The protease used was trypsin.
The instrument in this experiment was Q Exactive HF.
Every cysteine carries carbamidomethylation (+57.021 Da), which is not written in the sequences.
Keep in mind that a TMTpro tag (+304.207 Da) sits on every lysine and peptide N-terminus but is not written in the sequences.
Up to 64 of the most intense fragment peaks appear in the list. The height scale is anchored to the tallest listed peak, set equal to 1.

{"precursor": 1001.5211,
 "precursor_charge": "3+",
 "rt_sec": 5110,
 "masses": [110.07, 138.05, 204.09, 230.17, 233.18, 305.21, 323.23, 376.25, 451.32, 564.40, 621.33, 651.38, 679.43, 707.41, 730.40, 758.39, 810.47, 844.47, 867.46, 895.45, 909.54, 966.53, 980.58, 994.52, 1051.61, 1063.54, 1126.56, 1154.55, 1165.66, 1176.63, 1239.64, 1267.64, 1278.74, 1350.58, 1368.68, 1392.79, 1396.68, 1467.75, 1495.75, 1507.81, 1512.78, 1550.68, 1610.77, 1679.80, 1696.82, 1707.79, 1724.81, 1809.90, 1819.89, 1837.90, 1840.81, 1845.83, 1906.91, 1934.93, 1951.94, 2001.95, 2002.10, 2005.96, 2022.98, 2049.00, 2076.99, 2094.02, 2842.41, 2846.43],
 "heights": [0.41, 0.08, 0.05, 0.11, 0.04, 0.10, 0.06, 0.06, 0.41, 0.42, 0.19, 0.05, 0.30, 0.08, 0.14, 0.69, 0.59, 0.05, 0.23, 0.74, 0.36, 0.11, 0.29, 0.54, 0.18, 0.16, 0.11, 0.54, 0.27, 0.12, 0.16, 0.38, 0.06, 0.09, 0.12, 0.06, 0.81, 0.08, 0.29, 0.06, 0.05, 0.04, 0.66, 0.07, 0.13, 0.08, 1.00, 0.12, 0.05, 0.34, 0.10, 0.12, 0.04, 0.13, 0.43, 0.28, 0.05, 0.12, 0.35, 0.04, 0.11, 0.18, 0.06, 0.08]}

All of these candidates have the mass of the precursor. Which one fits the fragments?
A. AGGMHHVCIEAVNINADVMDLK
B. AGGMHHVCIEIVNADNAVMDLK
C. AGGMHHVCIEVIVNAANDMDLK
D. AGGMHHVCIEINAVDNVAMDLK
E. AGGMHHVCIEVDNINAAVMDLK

(E)
Match counts for b and y ions: 14 for A, 16 for B, 14 for C, 14 for D and 26 for E.

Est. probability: 99%
Annotation: [(1724.81, "b13"), (1396.68, "b10"), (895.45, "b6"), (758.39, "b5"), (1610.77, "b12"), (810.47, "y4"), (1154.55, "b8"), (994.52, "b7"), (1951.94, "b15"), (564.40, "y2"), (110.07, "imm H"), (451.32, "y1"), (1267.64, "b9"), (909.54, "y5"), (2022.98, "b16"), (1837.90, "b14"), (679.43, "y3"), (1495.75, "b11"), (980.58, "y6"), (1165.66, "y8"), (867.46, "a6"), (621.33, "b4"), (2094.02, "b17"), (1051.61, "y7"), (1239.64, "a9"), (730.40, "a5"), (1696.82, "a13"), (1934.93, "b15-NH3"), (1368.68, "a10"), (1809.90, "a14"), (2005.96, "b16-NH3"), (2076.99, "b17-NH3"), (966.53, "a7"), (1126.56, "a8"), (305.21, "tag ion"), (1707.79, "b13-NH3"), (1467.75, "a11"), (1507.81, "y11"), (1278.74, "y9"), (376.25, "b1"), (1392.79, "y10"), (1819.89, "b14-H2O")]